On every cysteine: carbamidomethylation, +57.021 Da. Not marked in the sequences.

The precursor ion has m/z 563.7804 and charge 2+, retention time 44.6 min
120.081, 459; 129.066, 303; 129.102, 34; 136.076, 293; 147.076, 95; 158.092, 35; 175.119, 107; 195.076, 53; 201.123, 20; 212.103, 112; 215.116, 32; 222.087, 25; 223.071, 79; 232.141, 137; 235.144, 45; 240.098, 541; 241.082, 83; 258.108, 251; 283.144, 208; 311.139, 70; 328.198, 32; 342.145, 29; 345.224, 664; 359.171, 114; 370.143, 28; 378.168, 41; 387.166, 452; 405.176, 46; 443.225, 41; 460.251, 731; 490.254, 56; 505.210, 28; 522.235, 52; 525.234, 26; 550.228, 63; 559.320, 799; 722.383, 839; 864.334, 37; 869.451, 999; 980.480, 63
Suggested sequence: EQFYVDLGR
Certainty: 0.99
Close rivals: none
PTMs: none
Chemical formula: C51H75N13O16
Share of listed intensity explained: 87%
Source protein: HLA class II histocompatibility antigen, DQ alpha 1 chain (HLA-DQA1, P01909)
Location: 56-64
Taxon: Homo sapiens
Measured neutral mass: 1125.546 Da
Order not shown by the fragments: E1-Q2
Fragment ions: immonium F = 120.081, immonium Y = 136.076, y1-NH3 = 158.092, y1 = 175.119, y2-NH3 = 215.116, y2 = 232.141, b2-H2O = 240.098, b2-NH3 = 241.082, b2 = 258.108, int(FY-CO) = 283.144, int(FY) = 311.139, y3-NH3 = 328.198, y3 = 345.224, int(YVD) = 378.168, b3-H2O = 387.166, b3 = 405.176, y4-NH3 = 443.225, y4 = 460.251, y8-H2O^2 = 490.254, int(FYVD) = 525.234, b4-H2O = 550.228, y5 = 559.320, y6 = 722.383, y7 = 869.451, y8-NH3 = 980.480

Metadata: Derived from Homo sapiens. For these spectra the fragmentation method was HCD.